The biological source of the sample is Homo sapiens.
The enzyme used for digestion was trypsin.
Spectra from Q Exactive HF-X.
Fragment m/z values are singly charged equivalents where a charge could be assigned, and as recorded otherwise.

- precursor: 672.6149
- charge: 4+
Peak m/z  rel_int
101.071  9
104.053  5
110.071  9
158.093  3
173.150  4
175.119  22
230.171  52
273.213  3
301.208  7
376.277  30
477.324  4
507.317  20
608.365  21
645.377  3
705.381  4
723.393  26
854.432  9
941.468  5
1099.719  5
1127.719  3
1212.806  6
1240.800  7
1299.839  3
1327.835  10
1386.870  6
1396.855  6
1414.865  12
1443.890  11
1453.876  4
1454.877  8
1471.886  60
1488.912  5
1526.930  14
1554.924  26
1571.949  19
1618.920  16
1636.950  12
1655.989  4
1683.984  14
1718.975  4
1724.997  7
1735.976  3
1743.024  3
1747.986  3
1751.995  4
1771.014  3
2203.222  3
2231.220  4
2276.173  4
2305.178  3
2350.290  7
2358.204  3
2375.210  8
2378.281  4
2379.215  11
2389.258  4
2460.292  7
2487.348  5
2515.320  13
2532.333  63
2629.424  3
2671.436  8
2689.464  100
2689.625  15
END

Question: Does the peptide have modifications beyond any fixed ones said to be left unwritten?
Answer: Yes, the peptide bears a TMT 6/10/11-plex tag on the N-terminus, a TMT 6/10/11-plex tag on K1, oxidation on M11 and a TMT 6/10/11-plex tag on K18.

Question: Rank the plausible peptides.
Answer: [TMT6plex]-K[TMT6plex]GRPMVISSGM[Oxidation]QSMDTMK[TMT6plex] 99%

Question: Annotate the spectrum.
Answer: 376.28 is y1, 507.32 is y2, 608.37 is y3, 723.39 is y4, 854.43 is y5, 941.47 is y6, 1127.72 is b6, 1240.80 is b7, 1327.84 is b8, 1414.87 is b9, 1471.89 is b10, 1618.92 is b11, 705.38 is y4-H2O, 1396.86 is b9-H2O, 1453.88 is b10-H2O, 1554.92 is b11-CH4SO, 1099.72 is a6, 1212.81 is a7, 1299.84 is a8, 1386.87 is a9, 1443.89 is a10, 101.07 is Imm-Q, 104.05 is Imm-M, 230.17 is cleaved tag

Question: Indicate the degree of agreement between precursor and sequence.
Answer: The deviation from the calculated m/z of 672.6135 is +2.2 ppm.